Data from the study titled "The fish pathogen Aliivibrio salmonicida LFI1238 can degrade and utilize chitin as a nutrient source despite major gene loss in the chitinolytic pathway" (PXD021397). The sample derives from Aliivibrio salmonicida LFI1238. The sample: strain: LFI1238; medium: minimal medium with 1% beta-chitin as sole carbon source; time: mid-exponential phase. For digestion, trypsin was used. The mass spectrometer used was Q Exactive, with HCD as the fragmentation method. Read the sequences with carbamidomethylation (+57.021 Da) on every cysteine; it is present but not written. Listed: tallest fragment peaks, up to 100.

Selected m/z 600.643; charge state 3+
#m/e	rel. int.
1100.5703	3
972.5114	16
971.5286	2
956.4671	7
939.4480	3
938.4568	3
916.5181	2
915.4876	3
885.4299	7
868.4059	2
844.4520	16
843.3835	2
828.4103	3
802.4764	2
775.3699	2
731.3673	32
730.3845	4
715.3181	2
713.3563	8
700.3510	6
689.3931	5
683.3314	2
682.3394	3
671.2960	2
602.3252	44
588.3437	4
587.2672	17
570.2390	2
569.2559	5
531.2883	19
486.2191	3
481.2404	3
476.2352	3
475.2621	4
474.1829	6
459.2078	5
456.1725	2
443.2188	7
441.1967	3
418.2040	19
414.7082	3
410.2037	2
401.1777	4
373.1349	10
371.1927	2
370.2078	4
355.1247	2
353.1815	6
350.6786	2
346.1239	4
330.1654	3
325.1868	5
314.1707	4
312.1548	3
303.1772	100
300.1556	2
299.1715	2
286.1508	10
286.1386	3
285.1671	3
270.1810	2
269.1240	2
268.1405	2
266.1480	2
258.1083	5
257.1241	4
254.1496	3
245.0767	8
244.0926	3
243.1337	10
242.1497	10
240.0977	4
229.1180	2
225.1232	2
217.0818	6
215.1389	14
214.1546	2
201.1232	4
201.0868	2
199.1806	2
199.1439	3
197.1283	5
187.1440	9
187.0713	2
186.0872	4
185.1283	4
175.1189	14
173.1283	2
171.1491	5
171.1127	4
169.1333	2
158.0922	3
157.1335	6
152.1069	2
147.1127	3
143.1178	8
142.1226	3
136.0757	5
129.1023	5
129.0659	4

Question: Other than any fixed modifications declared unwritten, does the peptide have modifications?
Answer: Yes. Modification(s): deamidation on Q11.

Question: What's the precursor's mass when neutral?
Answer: Evaluating 3 × (m/z − 1.00728) gives 1798.907 Da.

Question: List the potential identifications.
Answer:
- LTDEQIQGALQ(deam)ALDQR, 99%

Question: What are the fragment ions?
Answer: 129.0659 (int. GA); 157.1335 (int. AL-CO); 158.0922 (y1-NH3); 175.1189 (y1); 185.1283 (int. AL); 186.0872 (int. QG); 187.1440 (a2); 197.1283 (b2-H2O); 201.0868 (int. Q(deam)A); 201.1232 (int. LD-CO); 214.1546 (int. QI-CO); 215.1389 (b2); 217.0818 (int. TD); 229.1180 (int. LD); 240.0977 (int. EQ-H2O); 242.1497 (int. QI); 243.1337 (int. LQ(deam)); 244.0926 (int. DQ); 245.0767 (int. DE); 257.1241 (int. QGA); 258.1083 (int. EQ); 266.1480 (y4(2+)); 285.1671 (y2-H2O); 286.1508 (y2-NH3); 299.1715 (int. IQG); 300.1556 (int. ALD); 303.1772 (y2); 312.1548 (b3-H2O); 314.1707 (int. ALQ(deam)); 330.1654 (b3); 346.1239 (int. TDE); 353.1815 (int. EQI-H2O); 355.1247 (int. DEQ-H2O); 370.2078 (int. QIQ); 371.1927 (int. EQI); 373.1349 (int. DEQ); 401.1777 (y3-NH3); 418.2040 (y3); 441.1967 (b4-H2O); 459.2078 (b4); 474.1829 (int. TDEQ); 486.2191 (int. DEQI); 531.2883 (y4); 569.2559 (b5-H2O); 570.2390 (b5-NH3); 587.2672 (b5); 602.3252 (y5); 682.3394 (b6-H2O); 700.3510 (b6); 713.3563 (y6-H2O); 731.3673 (y6); 828.4103 (b7); 844.4520 (y7); 868.4059 (b8-NH3); 885.4299 (b8); 915.4876 (y8); 938.4568 (b9-H2O); 939.4480 (b9-NH3); 956.4671 (b9); 972.5114 (y9); 1100.5703 (y10)

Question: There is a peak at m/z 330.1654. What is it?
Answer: Peak m/z 330.1654 -> b3: the first 3 residues (LTD), charge 1+.

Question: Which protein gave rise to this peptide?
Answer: Peptidyl-prolyl cis-trans isomerase (fkpA, B6EPR0), residues 101 to 116.

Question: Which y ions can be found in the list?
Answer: y1, y2, y3, y4, y5, y6, y7, y8, y9 and y10.

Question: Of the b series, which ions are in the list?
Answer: b2, b3, b4, b5, b6, b7, b8 and b9.